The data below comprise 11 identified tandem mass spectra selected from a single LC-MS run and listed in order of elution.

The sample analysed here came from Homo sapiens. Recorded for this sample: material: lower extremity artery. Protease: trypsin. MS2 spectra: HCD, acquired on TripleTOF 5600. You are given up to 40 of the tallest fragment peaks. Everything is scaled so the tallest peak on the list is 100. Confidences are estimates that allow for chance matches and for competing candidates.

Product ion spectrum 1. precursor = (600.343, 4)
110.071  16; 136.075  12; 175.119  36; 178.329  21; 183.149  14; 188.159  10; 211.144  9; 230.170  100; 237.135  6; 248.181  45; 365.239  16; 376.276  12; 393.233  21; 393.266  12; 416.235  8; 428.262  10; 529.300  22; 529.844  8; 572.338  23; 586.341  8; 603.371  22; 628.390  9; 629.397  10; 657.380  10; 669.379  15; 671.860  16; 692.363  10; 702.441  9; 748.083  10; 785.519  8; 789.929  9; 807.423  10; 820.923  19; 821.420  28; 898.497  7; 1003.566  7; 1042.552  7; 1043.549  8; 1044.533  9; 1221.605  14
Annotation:
ion	m/z
y1 +R	175.12
y4 +PGV	428.26
y5 +K(+229.16)	785.52
y5^2	393.27
y11^2	671.86
y15^2	898.50
y17^2 +PI	1003.57
y17^3	669.38
b1 +(+229.16)-Y	393.23
b3 +PI	603.37
b4 +V	702.44
b13^2	807.42
y13-17^2	789.93
a1	365.24
imm(Y)	136.08
intact tag	230.17
Rank 1: (+229.16)-YPIVTPRPAC(+57.02)GGDK(+229.16)PGVR - probable
PTMs: a TMT 6/10/11-plex tag on the N-terminus, carbamidomethylation on C10 and a TMT 6/10/11-plex tag on K14
Bond coverage: 7 of 17
Order not shown by the fragments: P2-I3, T5-R7, P8-D13, P15-V17

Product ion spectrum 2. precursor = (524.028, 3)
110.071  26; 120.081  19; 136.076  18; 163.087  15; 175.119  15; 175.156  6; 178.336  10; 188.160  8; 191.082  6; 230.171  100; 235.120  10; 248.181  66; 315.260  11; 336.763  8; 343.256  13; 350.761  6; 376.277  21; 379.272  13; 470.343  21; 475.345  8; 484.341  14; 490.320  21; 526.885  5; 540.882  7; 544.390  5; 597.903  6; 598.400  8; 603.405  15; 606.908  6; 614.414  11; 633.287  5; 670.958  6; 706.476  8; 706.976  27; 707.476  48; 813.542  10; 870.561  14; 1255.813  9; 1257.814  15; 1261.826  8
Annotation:
ion	m/z
y1 +K(+229.16)	376.28
y2 +N	490.32
y3 +L	603.41
y5 +PL	813.54
y6 +G	870.56
y7^2 +K(+229.16)	614.41
b1 +(+229.16)-L	343.26
b2^2 +K(+229.16)	350.76
b3^2 +G	379.27
b5^2 +PL	484.34
b6^2 +L	540.88
b7^2 +N	597.90
a1	315.26
intact tag	230.17
b7^2 iso1	598.40
Rank 1: (+229.16)-LK(+229.16)GPLLNK(+229.16) - secure
PTMs: a TMT 6/10/11-plex tag on the N-terminus, a TMT 6/10/11-plex tag on K2 and a TMT 6/10/11-plex tag on K8
Bond coverage: 6 of 7
Order not shown by the fragments: P4-L5

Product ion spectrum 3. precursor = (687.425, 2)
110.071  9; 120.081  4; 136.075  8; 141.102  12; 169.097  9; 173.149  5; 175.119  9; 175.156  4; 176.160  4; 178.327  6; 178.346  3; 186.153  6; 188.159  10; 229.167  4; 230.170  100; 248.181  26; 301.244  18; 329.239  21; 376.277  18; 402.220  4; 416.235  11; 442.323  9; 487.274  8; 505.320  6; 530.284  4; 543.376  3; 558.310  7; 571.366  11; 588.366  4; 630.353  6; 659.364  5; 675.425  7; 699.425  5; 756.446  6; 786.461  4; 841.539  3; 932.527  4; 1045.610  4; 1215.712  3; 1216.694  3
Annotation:
ion	m/z
y1 +K(+229.16)	376.28
y2 +E	505.32
y4 +GL	675.43
y6 +EQ	932.53
y7 +L	1045.61
b1 +(+229.16)-V	329.24
b2 +L	442.32
b3 +E	571.37
b4 +Q	699.43
b5 +G	756.45
y5-17	786.46
a1	301.24
a3	543.38
intact tag	230.17
Rank 1: (+229.16)-VLEQGLEK(+229.16) - secure
PTMs: a TMT 6/10/11-plex tag on the N-terminus and a TMT 6/10/11-plex tag on K8
Bond coverage: 7 of 7
Order not shown by the fragments: none

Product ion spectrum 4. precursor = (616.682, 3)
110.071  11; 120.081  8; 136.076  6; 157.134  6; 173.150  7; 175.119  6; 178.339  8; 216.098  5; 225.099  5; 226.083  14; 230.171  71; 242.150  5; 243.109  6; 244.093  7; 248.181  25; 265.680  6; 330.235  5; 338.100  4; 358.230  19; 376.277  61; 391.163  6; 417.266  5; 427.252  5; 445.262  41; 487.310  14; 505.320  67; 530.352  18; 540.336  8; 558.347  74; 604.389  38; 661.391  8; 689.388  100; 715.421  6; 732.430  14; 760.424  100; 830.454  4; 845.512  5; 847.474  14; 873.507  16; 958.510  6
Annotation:
ion	m/z
y1 +K(+229.16)	376.28
y2 +E	505.32
y3 +V	604.39
y5 +NE	847.47
b1 +(+229.16)-Q	358.23
b2 +S	445.26
b3 +I	558.35
b4 +M	689.39
b5 +A	760.42
b6 +I	873.51
y2-18	487.31
y4-18	715.42
y5-17	830.45
y6-17	958.51
b2-18	427.25
b3-18	540.34
a1	330.24
a2	417.27
a3	530.35
a4	661.39
a5	732.43
a6	845.51
internal-NE-28	216.10
internal-NE-18	226.08
internal-IQ	242.15
internal-QN	243.11
internal-NE	244.09
intact tag	230.17
Rank 1: (+229.16)-QSIMAIQNEVEK(+229.16) - secure
PTMs: a TMT 6/10/11-plex tag on the N-terminus and a TMT 6/10/11-plex tag on K12
Bond coverage: 10 of 11
Order not shown by the fragments: N8-E9

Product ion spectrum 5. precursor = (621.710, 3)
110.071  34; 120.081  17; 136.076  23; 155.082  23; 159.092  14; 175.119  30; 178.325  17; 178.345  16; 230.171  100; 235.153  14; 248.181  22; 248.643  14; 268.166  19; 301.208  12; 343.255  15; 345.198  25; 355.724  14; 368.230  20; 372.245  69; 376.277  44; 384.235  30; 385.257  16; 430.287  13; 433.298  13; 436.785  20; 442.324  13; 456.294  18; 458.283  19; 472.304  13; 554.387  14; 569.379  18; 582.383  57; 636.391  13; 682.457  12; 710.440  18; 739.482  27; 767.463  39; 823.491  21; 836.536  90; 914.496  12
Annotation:
ion	m/z
y1 +R	175.12
y3 +PL	385.26
y4 +A	456.29
y5 +L	569.38
y6 +L	682.46
y7 +G	739.48
y8 +P	836.54
b1 +(+229.16)-A	301.21
b2 +A	372.25
b4 +PL	582.38
b5 +Q	710.44
b6 +G	767.46
b7 +M(+15.99)	914.50
y3-17	368.23
a4	554.39
internal-PG	155.08
internal-LPG	268.17
intact tag	230.17
Rank 1: (+229.16)-AAPLQGM(+15.99)LPGLLAPLR - secure
PTMs: a TMT 6/10/11-plex tag on the N-terminus and oxidation on M7
Bond coverage: 13 of 15
Order not shown by the fragments: P3-L4, P14-L15

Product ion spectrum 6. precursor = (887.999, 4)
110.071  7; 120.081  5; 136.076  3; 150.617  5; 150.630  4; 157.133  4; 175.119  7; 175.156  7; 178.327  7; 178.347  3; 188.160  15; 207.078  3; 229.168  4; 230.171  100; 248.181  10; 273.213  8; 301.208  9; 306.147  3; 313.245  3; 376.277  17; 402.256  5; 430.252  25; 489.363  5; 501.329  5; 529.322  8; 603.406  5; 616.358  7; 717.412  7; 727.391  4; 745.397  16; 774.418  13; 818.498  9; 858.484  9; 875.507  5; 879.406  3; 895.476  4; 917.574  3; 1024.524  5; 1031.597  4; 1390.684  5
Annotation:
ion	m/z
y1 +K(+229.16)	376.28
y2 +L	489.36
y3 +N	603.41
y5 +TN	818.50
y6 +V	917.57
y9^3 +LK(+229.16)N	501.33
b1 +(+229.16)-A	301.21
b2 +E	430.25
b3 +V	529.32
b4 +S	616.36
b5 +E	745.40
b6 +L	858.48
b10^2	774.42
b12^2 +LE	895.48
b14^2 +EE	1024.52
b5-18	727.39
a1	273.21
a2	402.26
intact tag	230.17
Rank 1: (+229.16)-AEVSELK(+229.16)C(+57.02)GDLEEELK(+229.16)NVTNNLK(+229.16) - secure
PTMs: a TMT 6/10/11-plex tag on the N-terminus, a TMT 6/10/11-plex tag on K7, carbamidomethylation on C8, a TMT 6/10/11-plex tag on K16 and a TMT 6/10/11-plex tag on K23
Bond coverage: 14 of 22
Order not shown by the fragments: K7-D10, L11-E12, L15-N17, T19-N20

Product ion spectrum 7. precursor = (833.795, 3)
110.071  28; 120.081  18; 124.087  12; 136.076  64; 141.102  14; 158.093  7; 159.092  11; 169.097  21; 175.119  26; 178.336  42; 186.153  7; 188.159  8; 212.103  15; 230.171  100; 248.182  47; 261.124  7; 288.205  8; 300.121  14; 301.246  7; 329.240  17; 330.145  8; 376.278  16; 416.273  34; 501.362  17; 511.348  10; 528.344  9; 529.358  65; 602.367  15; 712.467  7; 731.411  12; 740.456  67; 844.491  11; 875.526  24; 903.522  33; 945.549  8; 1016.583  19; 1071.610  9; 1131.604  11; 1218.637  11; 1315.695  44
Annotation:
ion	m/z
y1 +R	175.12
y2 +L	288.21
y5 +VQS	602.37
y6 +E	731.41
y7 +L	844.49
y8 +T	945.55
y9 +A	1016.58
y10 +D	1131.60
y11 +S	1218.64
y12 +P	1315.70
b1 +(+229.16)-V	329.24
b2 +S	416.27
b3 +L	529.36
b5 +PN	740.46
b6 +Y	903.52
b8 +PA	1071.61
y1-17	158.09
b3-18	511.35
a1	301.25
a3	501.36
a6	875.53
internal-PA-28	141.10
internal-PA	169.10
internal-PN	212.10
internal-YP	261.12
internal-PSD	300.12
imm(Y)	136.08
intact tag	230.17
Rank 1: (+229.16)-VSLPNYPAIPSDATLEVQSLR - secure
PTMs: a TMT 6/10/11-plex tag on the N-terminus
Bond coverage: 16 of 20
Order not shown by the fragments: P4-N5, P7-A8, V17-S19

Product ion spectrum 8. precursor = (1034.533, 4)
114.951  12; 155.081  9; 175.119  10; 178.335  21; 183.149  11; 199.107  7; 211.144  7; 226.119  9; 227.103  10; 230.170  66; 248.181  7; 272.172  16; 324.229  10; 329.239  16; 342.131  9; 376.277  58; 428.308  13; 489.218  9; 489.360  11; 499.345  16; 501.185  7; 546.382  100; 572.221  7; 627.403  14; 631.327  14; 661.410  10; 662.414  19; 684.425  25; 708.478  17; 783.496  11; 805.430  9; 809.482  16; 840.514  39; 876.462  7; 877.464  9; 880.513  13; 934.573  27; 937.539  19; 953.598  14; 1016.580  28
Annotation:
ion	m/z
y1 +R	175.12
y2 +P	272.17
y6	708.48
y8 +PE	934.57
b1 +(+229.16)-V	329.24
b2 +V	428.31
b3 +A	499.35
b4 +Q	627.40
b5 +G	684.43
b6 +V	783.50
b7 +G	840.51
b8 +I	953.60
internal-PIL	324.23
internal-PED	342.13
intact tag	230.17
Rank 1: (+229.16)-VVAQGVGIPEDSIFTMADRGEC(+57.02)VPGEQEPEPILIPR - probable
PTMs: a TMT 6/10/11-plex tag on the N-terminus and carbamidomethylation on C22
Bond coverage: 12 of 35
Order not shown by the fragments: P9-E28, P29-E30, P31-I34

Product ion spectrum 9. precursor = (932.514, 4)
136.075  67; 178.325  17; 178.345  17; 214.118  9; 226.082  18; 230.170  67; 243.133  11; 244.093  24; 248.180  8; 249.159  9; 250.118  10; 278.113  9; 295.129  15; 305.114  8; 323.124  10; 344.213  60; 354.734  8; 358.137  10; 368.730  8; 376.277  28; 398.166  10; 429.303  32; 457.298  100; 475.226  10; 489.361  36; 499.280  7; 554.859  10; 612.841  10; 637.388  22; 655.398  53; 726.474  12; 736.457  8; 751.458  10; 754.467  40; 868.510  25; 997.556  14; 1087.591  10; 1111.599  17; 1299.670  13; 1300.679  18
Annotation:
ion	m/z
y1 +K(+229.16)	376.28
y2 +I	489.36
y4 +FD	751.46
y5^2 +K(+229.16)	554.86
b1 +(+229.16)-N	344.21
b2 +I	457.30
b4 +PT	655.40
b5 +V	754.47
b6 +N	868.51
b7 +E	997.56
b8 +N	1111.60
b4-18	637.39
b5-18	736.46
a2	429.30
a5	726.47
internal-VN	214.12
internal-NE-18	226.08
internal-LE	243.13
internal-NE	244.09
internal-NY-28	250.12
internal-NY	278.11
internal-NEN	358.14
imm(Y)	136.08
intact tag	230.17
Rank 1: (+229.16)-NIPTVNENLENYYLEVNQLEK(+229.16)FDIK(+229.16) - probable
PTMs: a TMT 6/10/11-plex tag on the N-terminus, a TMT 6/10/11-plex tag on K21 and a TMT 6/10/11-plex tag on K25
Bond coverage: 11 of 24
Order not shown by the fragments: P3-T4, L9-E20, F22-D23

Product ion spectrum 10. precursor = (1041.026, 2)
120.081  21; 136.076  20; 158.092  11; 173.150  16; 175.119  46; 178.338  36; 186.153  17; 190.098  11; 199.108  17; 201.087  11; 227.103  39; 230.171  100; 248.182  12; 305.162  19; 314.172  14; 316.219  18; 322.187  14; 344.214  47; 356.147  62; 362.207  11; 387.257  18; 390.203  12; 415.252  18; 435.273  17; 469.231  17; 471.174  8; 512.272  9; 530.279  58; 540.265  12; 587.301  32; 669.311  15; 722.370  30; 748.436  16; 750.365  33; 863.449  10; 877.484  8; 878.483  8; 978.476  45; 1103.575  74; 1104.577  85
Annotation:
ion	m/z
y1 +R	175.12
y2 +F	322.19
y3 +I	435.27
y6 +LAE	748.44
y7 +E	877.48
y9 +PE	1103.58
b1 +(+229.16)-N	344.21
b2 +A	415.25
b3 +D	530.28
b4 +G	587.30
b5 +Y	750.37
b6 +I	863.45
b7 +D	978.48
y1-17	158.09
y2-17	305.16
b3-18	512.27
a1	316.22
a2	387.26
a5	722.37
internal-PE-28	199.11
internal-AE	201.09
internal-PE	227.10
internal-ELA	314.17
internal-PEE	356.15
internal-EIF	390.20
internal-PEEL	469.23
internal-DPEE	471.17
internal-PEELA	540.27
internal-PEELAE	669.31
imm(F)	120.08
imm(Y)	136.08
intact tag	230.17
y7 iso1	878.48
y9 iso1	1104.58
Rank 1: (+229.16)-NADGYIDPEELAEIFR - secure
PTMs: a TMT 6/10/11-plex tag on the N-terminus
Bond coverage: 12 of 15
Order not shown by the fragments: P8-E9, L11-E13

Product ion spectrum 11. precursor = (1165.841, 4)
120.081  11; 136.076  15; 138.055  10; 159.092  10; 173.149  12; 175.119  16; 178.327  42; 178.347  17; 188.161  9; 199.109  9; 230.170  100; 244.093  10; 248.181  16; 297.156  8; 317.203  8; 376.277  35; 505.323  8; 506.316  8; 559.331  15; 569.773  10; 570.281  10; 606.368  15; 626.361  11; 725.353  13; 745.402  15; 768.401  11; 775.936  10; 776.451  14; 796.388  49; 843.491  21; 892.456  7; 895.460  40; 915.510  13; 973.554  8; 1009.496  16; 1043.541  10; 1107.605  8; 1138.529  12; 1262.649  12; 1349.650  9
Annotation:
ion	m/z
y1 +K(+229.16)	376.28
y2 +E	505.32
y3 +T	606.37
y8	1107.61
y14^2	1043.54
b4	725.35
b5 +A	796.39
b6 +V	895.46
b7 +N	1009.50
b8 +E	1138.53
b11-18	1349.65
imm(F)	120.08
imm(Y)	136.08
intact tag	230.17
Rank 1: (+229.16)-FTC(+57.02)SAVNEAGTVSTSC(+57.02)YLAVQVSEEFEK(+229.16)ETTAVTEK(+229.16) - probable
PTMs: a TMT 6/10/11-plex tag on the N-terminus, carbamidomethylation on C3, carbamidomethylation on C16, a TMT 6/10/11-plex tag on K28 and a TMT 6/10/11-plex tag on K36
Bond coverage: 10 of 35
Order not shown by the fragments: F1-S4, A9-V22, S23-K28, E29-V33